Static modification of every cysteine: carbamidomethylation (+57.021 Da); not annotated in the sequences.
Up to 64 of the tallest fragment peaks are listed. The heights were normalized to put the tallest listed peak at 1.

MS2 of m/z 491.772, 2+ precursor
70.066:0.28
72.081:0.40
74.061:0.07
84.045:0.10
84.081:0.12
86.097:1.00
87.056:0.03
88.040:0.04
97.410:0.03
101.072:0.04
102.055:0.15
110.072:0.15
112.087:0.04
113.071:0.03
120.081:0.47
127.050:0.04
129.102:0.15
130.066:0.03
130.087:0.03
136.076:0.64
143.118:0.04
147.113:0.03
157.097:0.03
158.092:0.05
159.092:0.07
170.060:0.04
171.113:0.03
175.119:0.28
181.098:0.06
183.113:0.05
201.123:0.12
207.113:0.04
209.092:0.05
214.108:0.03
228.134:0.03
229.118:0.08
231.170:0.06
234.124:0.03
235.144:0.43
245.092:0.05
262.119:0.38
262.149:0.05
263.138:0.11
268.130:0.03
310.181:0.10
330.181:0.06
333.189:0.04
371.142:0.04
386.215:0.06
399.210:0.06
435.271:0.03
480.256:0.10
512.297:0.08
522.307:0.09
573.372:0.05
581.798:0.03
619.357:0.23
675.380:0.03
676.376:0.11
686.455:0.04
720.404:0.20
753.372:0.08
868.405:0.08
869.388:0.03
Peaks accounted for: immonium P at 70.07, immonium V at 72.08, immonium T at 74.06, immonium L/I at 86.10, immonium R-NH3 at 112.09, immonium F at 120.08, immonium Y at 136.08, y1-NH3 at 158.09, y1 at 175.12, int(VT-H2O) at 183.11, int(VT) at 201.12, a2 at 235.14, b2 at 263.14, y5^2+ at 310.18, y3 at 435.27, y4 at 522.31, y5 at 619.36, y6 at 720.40
Candidate: YVTPSFLR
Chance of being right: 0.95
Modified residues: none
Chemical formula: C47H71N11O12
Theoretical neutral mass: 981.5284 Da
Matched intensity: 61%

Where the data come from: The proteins were cleaved with trypsin. The instrument in this experiment was Q Exactive; ions were fragmented by HCD.